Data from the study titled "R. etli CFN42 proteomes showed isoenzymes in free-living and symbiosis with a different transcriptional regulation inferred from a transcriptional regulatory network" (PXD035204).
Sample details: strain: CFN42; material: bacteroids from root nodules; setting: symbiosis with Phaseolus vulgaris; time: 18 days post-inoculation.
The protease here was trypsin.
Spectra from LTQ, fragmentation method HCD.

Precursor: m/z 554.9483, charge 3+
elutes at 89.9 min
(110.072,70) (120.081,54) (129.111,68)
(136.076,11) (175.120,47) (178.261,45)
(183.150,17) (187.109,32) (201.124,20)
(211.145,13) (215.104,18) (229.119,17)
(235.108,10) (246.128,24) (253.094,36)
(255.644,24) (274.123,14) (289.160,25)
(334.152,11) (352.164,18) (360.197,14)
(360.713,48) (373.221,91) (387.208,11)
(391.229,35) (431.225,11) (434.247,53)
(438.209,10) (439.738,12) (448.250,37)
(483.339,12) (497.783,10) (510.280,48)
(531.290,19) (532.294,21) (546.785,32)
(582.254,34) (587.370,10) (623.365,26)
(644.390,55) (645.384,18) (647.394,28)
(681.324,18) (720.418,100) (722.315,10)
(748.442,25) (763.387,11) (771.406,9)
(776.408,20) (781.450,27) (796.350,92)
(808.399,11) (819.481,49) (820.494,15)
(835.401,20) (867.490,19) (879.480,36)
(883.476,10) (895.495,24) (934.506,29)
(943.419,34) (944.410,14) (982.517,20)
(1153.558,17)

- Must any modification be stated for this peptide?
  Nope.

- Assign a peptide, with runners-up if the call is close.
  HDVTEVDFPLHPTR
Probability correct: 99%
Runners-up: none in contention

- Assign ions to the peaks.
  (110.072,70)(immonium H) (120.081,54)(immonium F) (129.111,68)(n/a)
(136.076,11)(n/a) (175.120,47)(y1) (178.261,45)(n/a)
(183.150,17)(internal-PL-CO) (187.109,32)(n/a) (201.124,20)(internal-VT)
(211.145,13)(internal-PL) (215.104,18)(n/a) (229.119,17)(internal-EV)
(235.108,10)(n/a) (246.128,24)(n/a) (253.094,36)(b2)
(255.644,24)(y4++) (274.123,14)(n/a) (289.160,25)(n/a)
(334.152,11)(b3-H2O) (352.164,18)(b3) (360.197,14)(n/a)
(360.713,48)(y6++) (373.221,91)(y3) (387.208,11)(n/a)
(391.229,35)(n/a) (431.225,11)(n/a) (434.247,53)(y7++)
(438.209,10)(n/a) (439.738,12)(n/a) (448.250,37)(n/a)
(483.339,12)(n/a) (497.783,10)(n/a) (510.280,48)(y4)
(531.290,19)(n/a) (532.294,21)(y9-H2O++) (546.785,32)(n/a)
(582.254,34)(b5) (587.370,10)(n/a) (623.365,26)(y5)
(644.390,55)(n/a) (645.384,18)(n/a) (647.394,28)(n/a)
(681.324,18)(b6) (720.418,100)(y6) (722.315,10)(n/a)
(748.442,25)(n/a) (763.387,11)(y13++) (771.406,9)(n/a)
(776.408,20)(n/a) (781.450,27)(n/a) (796.350,92)(b7)
(808.399,11)(n/a) (819.481,49)(n/a) (820.494,15)(n/a)
(835.401,20)(n/a) (867.490,19)(y7) (879.480,36)(n/a)
(883.476,10)(n/a) (895.495,24)(n/a) (934.506,29)(n/a)
(943.419,34)(b8) (944.410,14)(n/a) (982.517,20)(y8)
(1153.558,17)(b10)
Likely co-fragmented peptide: DVNHGWLLR [z=2] - b2 215.104, y4 587.370, y5 644.390, y6 781.450, y7 895.495